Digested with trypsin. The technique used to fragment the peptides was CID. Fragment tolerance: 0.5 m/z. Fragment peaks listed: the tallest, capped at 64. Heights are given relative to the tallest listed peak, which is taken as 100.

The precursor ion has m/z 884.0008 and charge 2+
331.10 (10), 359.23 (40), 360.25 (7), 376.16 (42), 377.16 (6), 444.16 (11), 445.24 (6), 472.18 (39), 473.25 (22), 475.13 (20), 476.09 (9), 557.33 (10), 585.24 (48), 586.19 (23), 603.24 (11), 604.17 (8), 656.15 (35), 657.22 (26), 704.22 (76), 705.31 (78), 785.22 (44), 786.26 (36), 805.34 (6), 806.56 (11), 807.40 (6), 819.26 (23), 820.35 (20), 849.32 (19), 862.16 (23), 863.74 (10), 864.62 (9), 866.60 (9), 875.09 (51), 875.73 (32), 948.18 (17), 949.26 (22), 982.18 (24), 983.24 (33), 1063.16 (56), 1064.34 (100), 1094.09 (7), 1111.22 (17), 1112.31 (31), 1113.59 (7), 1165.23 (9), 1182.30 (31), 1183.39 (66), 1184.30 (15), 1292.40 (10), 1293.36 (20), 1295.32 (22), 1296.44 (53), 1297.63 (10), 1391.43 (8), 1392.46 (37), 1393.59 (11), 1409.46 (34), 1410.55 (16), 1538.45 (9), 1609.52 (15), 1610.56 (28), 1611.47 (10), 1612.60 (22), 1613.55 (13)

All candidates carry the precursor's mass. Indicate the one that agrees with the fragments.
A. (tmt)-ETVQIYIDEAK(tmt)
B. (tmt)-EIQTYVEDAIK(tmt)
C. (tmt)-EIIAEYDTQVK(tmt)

Final answer: C, (tmt)-EIIAEYDTQVK(tmt). The matched b and y ions number 4 for A, 7 for B and 19 for C.

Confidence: 99%
Fragment ions:
mz,ion
331.10,a1+
359.23,b1+
360.25,b1+ iso1
376.16,y1+
377.16,y1+ iso1
444.16,a2+
472.18,b2+
475.13,y2+
557.33,a3+
585.24,b3+
603.24,y3+
656.15,b4+
704.22,y4+
705.31,y10++
785.22,b5+
819.26,y5+
875.09,p-H2O++
875.73,p-NH3++
948.18,b6+
982.18,y6+
1063.16,b7+
1111.22,y7+
1182.30,y8+
1292.40,b9+
1295.32,y9+
1391.43,b10+